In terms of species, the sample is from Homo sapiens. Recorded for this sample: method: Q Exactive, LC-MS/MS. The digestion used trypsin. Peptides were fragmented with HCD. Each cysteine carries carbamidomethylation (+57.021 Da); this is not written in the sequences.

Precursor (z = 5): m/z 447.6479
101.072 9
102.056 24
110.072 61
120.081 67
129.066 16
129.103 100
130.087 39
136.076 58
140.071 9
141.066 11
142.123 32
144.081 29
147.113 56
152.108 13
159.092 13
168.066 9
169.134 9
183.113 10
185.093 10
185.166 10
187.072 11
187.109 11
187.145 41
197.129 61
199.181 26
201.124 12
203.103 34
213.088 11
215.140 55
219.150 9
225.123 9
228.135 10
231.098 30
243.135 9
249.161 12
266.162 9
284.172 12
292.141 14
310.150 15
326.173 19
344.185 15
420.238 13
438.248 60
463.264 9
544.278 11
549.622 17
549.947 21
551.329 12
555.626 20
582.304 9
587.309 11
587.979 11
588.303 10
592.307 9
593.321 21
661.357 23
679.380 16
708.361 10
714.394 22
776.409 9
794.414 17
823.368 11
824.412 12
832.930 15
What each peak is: 147.113 -> y1 +K; 284.172 -> y2 +H; 438.248 -> y4 +PG; 551.329 -> y5 +L; 714.394 -> y6 +Y; 661.357 -> y11²⁺; 832.930 -> y14²⁺ +NTQ; 555.626 -> y14³⁺; 593.321 -> y15³⁺ +I; 215.140 -> b2 +LT; 344.185 -> b3 +E; 129.103 -> y1-H2O; 130.087 -> y1-NH3; 266.162 -> y2-H2O; 420.238 -> y4-H2O; 824.412 -> y14-NH3²⁺; 197.129 -> b2-H2O; 326.173 -> b3-H2O; 187.145 -> a2; 203.103 -> internal-TE-CO; 213.088 -> internal-TE-H2O; 225.123 -> internal-EI-H2O; 228.135 -> internal-IN; 231.098 -> internal-TE; 243.135 -> internal-EI; 292.141 -> internal-PGH; 101.072 -> imm Q; 102.056 -> imm E; 110.072 -> imm H; 136.076 -> imm Y
Ranking:
  LTEIINTQHENVKYLPGHK - 99%
Modified residues: none
Calculated mass: 2233.1855 Da
Precursor error: +7.9 ppm
Bond coverage: 10 of 18
Protein match: Glycerol-3-phosphate dehydrogenase [NAD(+)], cytoplasmic (GPD1, P21695)
Residues: 50-68
Neutral mass: 2233.203 Da
Residues whose order the peaks leave open: L1-T2, N6-Q8, H9-K13, P16-G17